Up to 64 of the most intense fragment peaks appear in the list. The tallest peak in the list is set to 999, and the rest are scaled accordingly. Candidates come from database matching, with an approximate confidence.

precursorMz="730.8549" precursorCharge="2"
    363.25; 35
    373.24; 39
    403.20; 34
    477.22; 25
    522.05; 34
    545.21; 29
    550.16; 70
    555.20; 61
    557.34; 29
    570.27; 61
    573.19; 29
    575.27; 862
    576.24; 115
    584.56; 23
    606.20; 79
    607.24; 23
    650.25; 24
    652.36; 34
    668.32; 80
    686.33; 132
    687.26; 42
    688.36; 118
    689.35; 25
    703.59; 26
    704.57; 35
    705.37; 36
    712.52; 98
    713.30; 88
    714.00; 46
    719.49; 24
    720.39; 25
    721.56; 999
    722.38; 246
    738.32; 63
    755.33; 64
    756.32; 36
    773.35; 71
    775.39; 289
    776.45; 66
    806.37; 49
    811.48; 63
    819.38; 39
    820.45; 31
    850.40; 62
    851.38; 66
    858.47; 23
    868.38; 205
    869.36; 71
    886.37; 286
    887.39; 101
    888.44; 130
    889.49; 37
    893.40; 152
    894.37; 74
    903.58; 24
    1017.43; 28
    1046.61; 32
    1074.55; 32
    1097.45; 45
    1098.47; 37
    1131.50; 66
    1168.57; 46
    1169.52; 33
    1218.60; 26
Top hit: GGGASGGEISIPDSTR
ID confidence: 0.99
PTMs: none; Calculated monoisotopic mass: 1459.6903 Da; Precursor mass error: +3.4 ppm; Explained intensity: 68%; Backbone bonds with an ion: 9 of 15; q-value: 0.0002; Order not fixed by the main ion series: G1-A4, P12-D13, S14-R16
Annotated peaks: y3 363.25 | a8 545.21 | b8-18 555.20 | b8 573.19 | y5 575.27 | y5 iso1 576.24 | b9-18 668.32 | b9 686.33 | b9 iso1 687.26 | y6 688.36 | y6 iso1 689.35 | prec-18^2 721.56 | b10-18 755.33 | b10-18 iso1 756.32 | b10 773.35 | y7 775.39 | y7 iso1 776.45 | a11 858.47 | b11-18 868.38 | b11-18 iso1 869.36 | b11 886.37 | b11 iso1 887.39 | y8 888.44 | y8 iso1 889.49 | y9 1017.43 | y10 1074.55 | y11 1131.50 | y12 1218.60

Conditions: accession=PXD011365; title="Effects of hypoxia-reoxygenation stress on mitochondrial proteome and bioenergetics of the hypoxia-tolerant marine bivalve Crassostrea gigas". The analysed material came from Magallana gigas. Experimental condition: material: gill mitochondria; extract: phosphoprotein-enriched mitochondrial proteins. Enzyme used for proteolysis: trypsin. Fragments were measured at unit resolution, so match them within 0.5 m/z.